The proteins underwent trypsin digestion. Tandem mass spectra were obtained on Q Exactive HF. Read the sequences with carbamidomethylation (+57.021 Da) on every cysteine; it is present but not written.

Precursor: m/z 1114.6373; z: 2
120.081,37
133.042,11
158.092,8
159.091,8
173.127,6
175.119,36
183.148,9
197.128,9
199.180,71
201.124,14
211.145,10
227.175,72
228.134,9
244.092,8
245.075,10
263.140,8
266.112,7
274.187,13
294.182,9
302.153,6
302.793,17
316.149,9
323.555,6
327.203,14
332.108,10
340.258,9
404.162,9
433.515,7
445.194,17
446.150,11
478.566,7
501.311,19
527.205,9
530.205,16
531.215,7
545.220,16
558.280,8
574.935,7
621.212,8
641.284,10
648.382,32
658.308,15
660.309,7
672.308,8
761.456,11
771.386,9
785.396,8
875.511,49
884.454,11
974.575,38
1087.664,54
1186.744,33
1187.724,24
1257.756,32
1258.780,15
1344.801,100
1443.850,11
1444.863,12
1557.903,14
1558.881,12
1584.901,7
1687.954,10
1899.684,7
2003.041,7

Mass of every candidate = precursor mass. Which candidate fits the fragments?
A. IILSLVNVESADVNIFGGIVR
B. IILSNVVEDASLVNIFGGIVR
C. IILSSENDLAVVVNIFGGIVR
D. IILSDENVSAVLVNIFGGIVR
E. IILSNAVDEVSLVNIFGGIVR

D: IILSDENVSAVLVNIFGGIVR.

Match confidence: 99%
Peaks accounted for: 120.081 immonium F, 158.092 y1-NH3, 173.127 int. LS-CO, 175.119 y1, 199.180 a2, 201.124 int. LS, 227.175 b2, 228.134 int. NI, 244.092 int. EN, 245.075 int. DE, 274.187 y2, 316.149 int. LSD, 327.203 int. LVN, 332.108 int. SDE, 340.258 b3, 445.194 int. LSDE, 446.150 int. SDEN, 501.311 y5, 648.382 y6, 761.456 y7, 785.396 b7, 875.511 y8, 974.575 y9, 1087.664 y10, 1186.744 y11, 1257.756 y12, 1344.801 y13, 1443.850 y14, 1444.863 y14 13C, 1557.903 y15